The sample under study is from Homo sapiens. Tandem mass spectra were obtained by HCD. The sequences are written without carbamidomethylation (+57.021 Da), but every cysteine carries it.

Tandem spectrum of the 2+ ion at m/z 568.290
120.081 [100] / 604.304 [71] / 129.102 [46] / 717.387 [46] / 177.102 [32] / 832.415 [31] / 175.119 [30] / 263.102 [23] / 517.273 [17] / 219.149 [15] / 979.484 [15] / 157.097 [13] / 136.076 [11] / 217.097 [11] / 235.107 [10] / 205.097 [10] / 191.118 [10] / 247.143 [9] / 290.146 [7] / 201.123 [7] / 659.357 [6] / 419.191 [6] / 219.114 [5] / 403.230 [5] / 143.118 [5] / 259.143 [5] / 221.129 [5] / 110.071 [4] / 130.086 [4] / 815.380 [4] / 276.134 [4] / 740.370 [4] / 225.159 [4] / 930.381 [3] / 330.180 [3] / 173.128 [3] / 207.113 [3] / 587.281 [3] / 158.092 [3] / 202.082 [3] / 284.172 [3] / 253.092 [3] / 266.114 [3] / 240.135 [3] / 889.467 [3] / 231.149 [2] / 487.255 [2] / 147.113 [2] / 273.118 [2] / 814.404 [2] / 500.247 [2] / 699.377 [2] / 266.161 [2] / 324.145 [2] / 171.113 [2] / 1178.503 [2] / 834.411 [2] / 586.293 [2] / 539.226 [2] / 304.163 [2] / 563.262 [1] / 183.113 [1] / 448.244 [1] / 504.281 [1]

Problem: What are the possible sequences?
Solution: GVFDISNLDR 99%

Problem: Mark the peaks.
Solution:
175.119 y(1)
290.146 y(2)
403.230 y(3)
517.273 y(4)
604.304 y(5)
717.387 y(6)
832.415 y(7)
979.484 y(8)
157.097 b(2)
304.163 b(3)
419.191 b(4)
158.092 y(1)-NH3
273.118 y(2)-NH3
500.247 y(4)-NH3
586.293 y(5)-H2O
587.281 y(5)-NH3
699.377 y(6)-H2O
814.404 y(7)-H2O
129.102 a(2)
173.128 int IS-CO
183.113 int IS-H2O
201.123 int IS
202.082 int SN
219.149 int VF-CO
235.107 int FD-CO
247.143 int VF
263.102 int FD
120.081 imm F

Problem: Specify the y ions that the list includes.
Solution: y1, y2, y3, y4, y5, y6, y7 and y8.

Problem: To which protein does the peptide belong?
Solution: Creatine kinase U-type, mitochondrial (CKMT1A, P12532), residues 365 to 374.